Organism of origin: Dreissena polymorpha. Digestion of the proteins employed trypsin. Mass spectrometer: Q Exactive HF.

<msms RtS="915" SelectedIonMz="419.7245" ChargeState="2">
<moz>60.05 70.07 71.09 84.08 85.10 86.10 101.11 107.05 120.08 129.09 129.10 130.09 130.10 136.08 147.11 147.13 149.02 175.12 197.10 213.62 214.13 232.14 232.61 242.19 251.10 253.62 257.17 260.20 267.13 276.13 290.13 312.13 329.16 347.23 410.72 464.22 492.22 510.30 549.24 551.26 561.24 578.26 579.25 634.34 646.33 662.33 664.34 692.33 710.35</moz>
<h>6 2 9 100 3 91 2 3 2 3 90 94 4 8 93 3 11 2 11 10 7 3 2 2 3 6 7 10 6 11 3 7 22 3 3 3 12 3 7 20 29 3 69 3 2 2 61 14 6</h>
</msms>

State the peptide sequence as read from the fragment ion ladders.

Taking the precursor at m/z 419.7245 with its charge of 2+, we get a neutral mass of 837.434 Da.

y-ion ladder, read starting at the C-terminus, from H2O plus a proton (19.018):
y1 147.11: +128.09 = K
y2 260.20: +113.09 = L/I
y3 347.23: +87.03 = S
y4 510.30: +163.07 = Y
Difference between MH+ and the last y ion: 328.14 = a stretch of undetermined residues

b series read N-terminus first; origin at a proton (1.007):
b2 214.13: +213.12 = possibly G + R, or N + V (order not shown)
b3 329.16: +115.03 = D
b4 492.22: +163.06 = Y
b5 579.25: +87.03 = S
b6 692.33: +113.08 = L/I
What remains between the final b ion and the whole peptide (MH+, less water)? 128.10 = K

What the steps support is [gap 213.12]DYSLK; they leave the rest open. Leu and Ile weigh the same, so both are written L.

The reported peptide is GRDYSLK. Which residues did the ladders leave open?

213.12 Da is GR, whose residues add up to 213.123.
The peptide's calculated mass is 837.434 Da.

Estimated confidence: 99%
Labelled peaks:
| m/z | ion |
|---|---|
| 60.05 | S immonium |
| 84.08 | K-17 immonium |
| 86.10 | L/I immonium |
| 101.11 | K immonium |
| 129.10 | y1-18 |
| 130.09 | y1-17 |
| 130.10 | y1-18 iso1 |
| 136.08 | Y immonium |
| 147.11 | y1 |
| 197.10 | b2-17 |
| 214.13 | b2 |
| 242.19 | y2-18 |
| 251.10 | internal YS |
| 260.20 | y2 |
| 290.13 | b5^2 |
| 312.13 | b3-17 |
| 329.16 | b3 |
| 347.23 | y3 |
| 410.72 | prec-18^2 |
| 492.22 | b4 |
| 510.30 | y4 |
| 551.26 | a5 |
| 561.24 | b5-18 |
| 579.25 | b5 |
| 664.34 | a6 |
| 692.33 | b6 |